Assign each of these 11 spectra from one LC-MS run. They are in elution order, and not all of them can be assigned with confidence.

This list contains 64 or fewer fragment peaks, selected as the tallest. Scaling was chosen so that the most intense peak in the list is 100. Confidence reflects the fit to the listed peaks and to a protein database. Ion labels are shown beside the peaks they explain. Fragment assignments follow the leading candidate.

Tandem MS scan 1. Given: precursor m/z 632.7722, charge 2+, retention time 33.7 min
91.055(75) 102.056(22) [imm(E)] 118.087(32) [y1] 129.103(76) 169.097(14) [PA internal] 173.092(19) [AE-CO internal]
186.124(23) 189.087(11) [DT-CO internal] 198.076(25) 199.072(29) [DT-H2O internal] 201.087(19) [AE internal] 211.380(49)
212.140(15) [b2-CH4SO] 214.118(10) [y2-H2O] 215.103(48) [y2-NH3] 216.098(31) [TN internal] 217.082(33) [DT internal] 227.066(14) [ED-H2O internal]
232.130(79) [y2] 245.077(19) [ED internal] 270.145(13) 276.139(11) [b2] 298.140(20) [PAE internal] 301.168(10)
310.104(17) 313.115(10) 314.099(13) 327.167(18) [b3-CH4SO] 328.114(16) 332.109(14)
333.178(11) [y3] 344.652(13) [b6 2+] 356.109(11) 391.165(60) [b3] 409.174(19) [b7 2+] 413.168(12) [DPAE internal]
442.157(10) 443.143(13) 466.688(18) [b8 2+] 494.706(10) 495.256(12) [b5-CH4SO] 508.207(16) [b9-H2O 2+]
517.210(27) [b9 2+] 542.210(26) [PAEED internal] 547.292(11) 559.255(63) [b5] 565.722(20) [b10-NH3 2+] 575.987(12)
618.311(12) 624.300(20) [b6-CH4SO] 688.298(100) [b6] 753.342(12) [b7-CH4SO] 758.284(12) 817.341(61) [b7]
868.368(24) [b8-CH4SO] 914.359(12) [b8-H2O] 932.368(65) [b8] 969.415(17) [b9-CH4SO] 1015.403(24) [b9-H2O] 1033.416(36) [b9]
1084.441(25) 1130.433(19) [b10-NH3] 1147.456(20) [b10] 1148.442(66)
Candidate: KM[+15.9949]DPAEEDTNV
ID confidence: almost certain
PTMs: oxidation on M2; Monoisotopic mass: 1263.5289 Da; Bonds covered: 8 of 10

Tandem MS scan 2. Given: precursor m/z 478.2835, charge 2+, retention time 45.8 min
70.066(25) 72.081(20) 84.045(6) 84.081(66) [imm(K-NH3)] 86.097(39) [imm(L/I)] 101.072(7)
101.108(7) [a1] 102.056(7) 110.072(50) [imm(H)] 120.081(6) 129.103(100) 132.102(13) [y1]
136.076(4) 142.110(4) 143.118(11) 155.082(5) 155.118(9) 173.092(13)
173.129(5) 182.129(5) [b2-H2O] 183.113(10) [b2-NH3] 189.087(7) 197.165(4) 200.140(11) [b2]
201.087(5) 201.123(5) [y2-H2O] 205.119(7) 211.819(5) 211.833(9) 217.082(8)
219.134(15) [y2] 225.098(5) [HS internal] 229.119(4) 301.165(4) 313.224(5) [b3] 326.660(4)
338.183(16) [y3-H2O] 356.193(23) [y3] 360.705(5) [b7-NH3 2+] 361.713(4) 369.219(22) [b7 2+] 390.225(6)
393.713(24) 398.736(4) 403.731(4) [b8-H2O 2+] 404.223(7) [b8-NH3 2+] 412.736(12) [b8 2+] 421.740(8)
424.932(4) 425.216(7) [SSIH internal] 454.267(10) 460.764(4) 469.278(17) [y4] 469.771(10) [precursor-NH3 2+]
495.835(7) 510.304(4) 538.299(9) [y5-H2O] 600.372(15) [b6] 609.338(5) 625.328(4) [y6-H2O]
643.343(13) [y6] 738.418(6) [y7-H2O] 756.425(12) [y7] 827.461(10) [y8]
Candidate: KAISSIHSL
ID confidence: almost certain
PTMs: none; Monoisotopic mass: 954.5498 Da; Bonds covered: 7 of 8

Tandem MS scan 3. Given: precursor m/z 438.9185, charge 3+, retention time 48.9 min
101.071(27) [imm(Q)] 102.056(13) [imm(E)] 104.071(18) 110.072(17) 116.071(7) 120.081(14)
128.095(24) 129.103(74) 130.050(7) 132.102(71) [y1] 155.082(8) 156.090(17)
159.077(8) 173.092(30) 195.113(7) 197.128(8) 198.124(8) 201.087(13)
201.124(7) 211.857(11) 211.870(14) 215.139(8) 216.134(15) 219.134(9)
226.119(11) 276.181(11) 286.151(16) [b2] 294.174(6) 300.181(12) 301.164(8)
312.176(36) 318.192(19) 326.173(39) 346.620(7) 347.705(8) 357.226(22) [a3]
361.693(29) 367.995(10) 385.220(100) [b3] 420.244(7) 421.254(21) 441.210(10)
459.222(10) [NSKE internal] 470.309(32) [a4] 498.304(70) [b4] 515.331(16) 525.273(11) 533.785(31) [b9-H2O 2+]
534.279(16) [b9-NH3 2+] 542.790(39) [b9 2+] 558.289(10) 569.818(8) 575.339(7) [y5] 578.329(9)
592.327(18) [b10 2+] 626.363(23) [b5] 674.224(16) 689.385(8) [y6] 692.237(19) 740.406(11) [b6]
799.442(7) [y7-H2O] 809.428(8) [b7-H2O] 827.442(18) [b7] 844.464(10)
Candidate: REVIQNSKEVL
ID confidence: almost certain
PTMs: none; Monoisotopic mass: 1313.7303 Da; Bonds covered: 8 of 10

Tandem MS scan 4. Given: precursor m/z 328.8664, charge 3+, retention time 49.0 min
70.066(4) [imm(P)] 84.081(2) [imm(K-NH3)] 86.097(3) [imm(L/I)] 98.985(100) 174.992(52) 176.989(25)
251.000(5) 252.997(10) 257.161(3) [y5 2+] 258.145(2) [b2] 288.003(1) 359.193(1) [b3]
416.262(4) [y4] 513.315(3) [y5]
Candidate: KETLPGARI
ID confidence: highly likely
PTMs: none; Monoisotopic mass: 983.5764 Da; Bonds covered: 4 of 8

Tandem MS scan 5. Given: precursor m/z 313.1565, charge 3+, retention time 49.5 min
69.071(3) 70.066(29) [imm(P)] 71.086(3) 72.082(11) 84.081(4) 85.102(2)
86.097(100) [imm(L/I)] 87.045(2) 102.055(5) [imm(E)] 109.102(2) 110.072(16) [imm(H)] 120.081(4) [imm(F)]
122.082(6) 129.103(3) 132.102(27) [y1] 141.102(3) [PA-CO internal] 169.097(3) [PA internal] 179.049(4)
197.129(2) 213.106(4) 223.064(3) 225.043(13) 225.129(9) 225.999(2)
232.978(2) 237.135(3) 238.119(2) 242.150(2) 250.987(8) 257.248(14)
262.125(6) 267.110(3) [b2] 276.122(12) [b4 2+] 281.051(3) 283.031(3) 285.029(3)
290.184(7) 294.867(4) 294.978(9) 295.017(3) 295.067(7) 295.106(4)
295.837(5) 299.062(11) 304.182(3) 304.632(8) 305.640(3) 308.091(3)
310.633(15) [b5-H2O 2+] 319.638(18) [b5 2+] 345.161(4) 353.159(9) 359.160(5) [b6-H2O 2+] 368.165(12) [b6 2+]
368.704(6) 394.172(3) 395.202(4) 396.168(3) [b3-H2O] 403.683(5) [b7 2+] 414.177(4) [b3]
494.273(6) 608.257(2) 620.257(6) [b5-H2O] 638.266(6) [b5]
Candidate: HEFHSPAL
ID confidence: almost certain
PTMs: none; Monoisotopic mass: 936.4454 Da; Bonds covered: 6 of 7

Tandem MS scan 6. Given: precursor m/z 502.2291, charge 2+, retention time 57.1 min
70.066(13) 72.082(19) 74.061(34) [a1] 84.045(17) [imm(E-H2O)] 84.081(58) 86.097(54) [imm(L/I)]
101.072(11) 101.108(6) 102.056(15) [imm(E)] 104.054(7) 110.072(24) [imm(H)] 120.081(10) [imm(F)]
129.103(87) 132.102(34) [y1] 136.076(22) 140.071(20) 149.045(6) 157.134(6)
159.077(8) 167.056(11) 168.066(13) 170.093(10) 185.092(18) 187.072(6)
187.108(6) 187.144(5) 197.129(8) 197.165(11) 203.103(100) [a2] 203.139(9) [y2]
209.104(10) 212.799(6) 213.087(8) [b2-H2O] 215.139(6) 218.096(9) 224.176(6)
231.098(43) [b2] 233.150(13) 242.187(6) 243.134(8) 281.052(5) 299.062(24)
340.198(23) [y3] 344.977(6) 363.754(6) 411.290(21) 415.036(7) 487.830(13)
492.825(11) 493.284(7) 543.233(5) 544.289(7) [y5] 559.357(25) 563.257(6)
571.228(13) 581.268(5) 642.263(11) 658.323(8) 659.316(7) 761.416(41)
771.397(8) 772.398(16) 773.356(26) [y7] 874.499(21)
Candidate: TEDNGFHAI
ID confidence: almost certain
PTMs: none; Monoisotopic mass: 1002.4407 Da; Bonds covered: 5 of 8

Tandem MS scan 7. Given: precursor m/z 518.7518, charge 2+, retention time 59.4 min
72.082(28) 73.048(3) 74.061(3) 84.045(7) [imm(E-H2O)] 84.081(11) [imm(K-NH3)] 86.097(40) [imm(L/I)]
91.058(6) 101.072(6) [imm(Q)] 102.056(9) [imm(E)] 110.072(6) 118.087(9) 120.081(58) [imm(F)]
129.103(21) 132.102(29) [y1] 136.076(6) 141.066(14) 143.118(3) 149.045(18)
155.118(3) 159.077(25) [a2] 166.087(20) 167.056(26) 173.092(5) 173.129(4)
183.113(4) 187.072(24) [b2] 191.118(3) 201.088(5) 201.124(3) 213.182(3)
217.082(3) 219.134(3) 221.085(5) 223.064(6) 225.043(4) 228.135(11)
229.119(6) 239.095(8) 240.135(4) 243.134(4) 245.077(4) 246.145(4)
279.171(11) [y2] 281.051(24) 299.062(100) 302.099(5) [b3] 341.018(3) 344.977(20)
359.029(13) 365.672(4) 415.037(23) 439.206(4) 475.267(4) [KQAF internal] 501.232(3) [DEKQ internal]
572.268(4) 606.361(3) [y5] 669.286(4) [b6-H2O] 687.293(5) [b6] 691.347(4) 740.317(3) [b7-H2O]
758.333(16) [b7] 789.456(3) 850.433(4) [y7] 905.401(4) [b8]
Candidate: GEDEKQAFL
ID confidence: almost certain
PTMs: none; Monoisotopic mass: 1035.4873 Da; Bonds covered: 6 of 8

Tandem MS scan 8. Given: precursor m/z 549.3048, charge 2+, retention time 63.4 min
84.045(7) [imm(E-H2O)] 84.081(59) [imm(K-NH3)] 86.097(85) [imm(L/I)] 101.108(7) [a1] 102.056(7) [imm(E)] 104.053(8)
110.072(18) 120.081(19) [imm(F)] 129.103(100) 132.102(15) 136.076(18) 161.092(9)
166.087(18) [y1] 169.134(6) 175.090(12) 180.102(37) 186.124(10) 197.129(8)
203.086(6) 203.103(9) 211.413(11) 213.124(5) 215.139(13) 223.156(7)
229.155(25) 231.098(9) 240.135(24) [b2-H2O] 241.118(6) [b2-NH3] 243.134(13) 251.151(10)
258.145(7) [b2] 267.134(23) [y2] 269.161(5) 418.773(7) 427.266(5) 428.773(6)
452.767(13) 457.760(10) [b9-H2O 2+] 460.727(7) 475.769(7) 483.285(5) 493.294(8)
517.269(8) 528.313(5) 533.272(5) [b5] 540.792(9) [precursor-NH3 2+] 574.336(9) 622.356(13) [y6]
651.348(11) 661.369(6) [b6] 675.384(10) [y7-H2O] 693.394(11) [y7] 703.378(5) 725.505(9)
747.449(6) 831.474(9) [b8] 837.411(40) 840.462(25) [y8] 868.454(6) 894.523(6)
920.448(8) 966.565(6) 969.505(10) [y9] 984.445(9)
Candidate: KEFAGKGLTF
ID confidence: almost certain
PTMs: none; Monoisotopic mass: 1096.5917 Da; Bonds covered: 8 of 9

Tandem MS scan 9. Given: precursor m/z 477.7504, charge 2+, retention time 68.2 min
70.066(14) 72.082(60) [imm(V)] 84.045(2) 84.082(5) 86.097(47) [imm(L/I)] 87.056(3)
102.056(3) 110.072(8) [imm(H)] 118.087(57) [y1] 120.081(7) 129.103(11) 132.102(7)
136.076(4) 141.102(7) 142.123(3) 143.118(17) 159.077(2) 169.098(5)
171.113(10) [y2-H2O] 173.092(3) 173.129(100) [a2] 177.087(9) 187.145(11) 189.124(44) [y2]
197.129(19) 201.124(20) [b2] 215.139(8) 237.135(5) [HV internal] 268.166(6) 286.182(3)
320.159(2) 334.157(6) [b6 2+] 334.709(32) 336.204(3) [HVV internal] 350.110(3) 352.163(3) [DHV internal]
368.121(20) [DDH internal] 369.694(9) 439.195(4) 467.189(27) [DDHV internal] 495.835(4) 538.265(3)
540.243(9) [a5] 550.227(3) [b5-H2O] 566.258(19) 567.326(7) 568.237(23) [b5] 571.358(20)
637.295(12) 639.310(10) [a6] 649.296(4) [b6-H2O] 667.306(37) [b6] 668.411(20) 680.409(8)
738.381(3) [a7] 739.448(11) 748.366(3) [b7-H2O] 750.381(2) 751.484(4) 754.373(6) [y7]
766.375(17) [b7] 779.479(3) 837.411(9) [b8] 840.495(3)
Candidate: SLDDHVVAV
ID confidence: almost certain
PTMs: none; Monoisotopic mass: 953.4818 Da; Bonds covered: 5 of 8

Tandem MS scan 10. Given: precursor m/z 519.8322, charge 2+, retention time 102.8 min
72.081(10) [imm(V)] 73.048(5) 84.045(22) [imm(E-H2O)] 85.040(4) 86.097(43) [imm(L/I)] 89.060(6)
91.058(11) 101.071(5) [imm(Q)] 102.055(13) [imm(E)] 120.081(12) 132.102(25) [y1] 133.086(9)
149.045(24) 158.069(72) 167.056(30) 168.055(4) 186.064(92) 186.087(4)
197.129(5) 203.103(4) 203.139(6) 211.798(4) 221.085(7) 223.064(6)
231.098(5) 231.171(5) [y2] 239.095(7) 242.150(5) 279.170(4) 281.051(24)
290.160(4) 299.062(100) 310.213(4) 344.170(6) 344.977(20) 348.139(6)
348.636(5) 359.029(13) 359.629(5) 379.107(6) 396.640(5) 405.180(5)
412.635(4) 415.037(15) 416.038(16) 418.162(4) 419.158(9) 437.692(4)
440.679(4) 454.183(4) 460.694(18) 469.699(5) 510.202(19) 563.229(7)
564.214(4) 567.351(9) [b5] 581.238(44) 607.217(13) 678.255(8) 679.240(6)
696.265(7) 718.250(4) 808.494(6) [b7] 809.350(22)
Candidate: KEPLVIQVL
ID confidence: less likely
Alternative assignments: KLLPDQLVL [less likely]
The evidence is split between these peptides.

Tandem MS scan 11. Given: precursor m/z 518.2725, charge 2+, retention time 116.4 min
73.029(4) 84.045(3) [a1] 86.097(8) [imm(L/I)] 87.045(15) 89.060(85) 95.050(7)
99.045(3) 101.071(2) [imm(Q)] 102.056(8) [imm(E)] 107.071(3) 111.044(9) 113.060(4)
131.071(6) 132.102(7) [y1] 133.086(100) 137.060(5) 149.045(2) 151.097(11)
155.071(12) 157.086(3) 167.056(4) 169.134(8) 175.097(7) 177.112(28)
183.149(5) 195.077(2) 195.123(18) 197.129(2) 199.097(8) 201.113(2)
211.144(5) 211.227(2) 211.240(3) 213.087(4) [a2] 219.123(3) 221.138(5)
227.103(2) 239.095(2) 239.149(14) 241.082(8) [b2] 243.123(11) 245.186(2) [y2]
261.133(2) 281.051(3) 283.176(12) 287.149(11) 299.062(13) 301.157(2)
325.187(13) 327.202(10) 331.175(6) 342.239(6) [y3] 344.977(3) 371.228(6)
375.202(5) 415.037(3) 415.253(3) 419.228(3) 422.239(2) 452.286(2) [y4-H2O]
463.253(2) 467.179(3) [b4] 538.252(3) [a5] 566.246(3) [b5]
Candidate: [-17.0265]-QEEPVQPLL
ID confidence: highly likely
PTMs: cyclisation to pyroglutamate on the N-terminus; Monoisotopic mass: 1034.5284 Da; Bonds covered: 6 of 8

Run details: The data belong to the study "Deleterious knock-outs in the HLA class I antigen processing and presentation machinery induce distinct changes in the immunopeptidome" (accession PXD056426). The origin of the sample is Homo sapiens. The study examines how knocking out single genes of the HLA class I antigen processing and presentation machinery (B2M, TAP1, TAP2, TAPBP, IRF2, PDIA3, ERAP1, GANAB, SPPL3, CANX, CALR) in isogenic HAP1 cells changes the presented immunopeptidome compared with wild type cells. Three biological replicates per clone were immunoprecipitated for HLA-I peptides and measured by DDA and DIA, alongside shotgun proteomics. Experimental condition: strain: HAP1; material: cultured cells; extract: HLA class I immunopeptides (W6/32 immunoprecipitation). Prep note: protease digestion skipped. MS instrument: Q Exactive HF | fragmentation: HCD.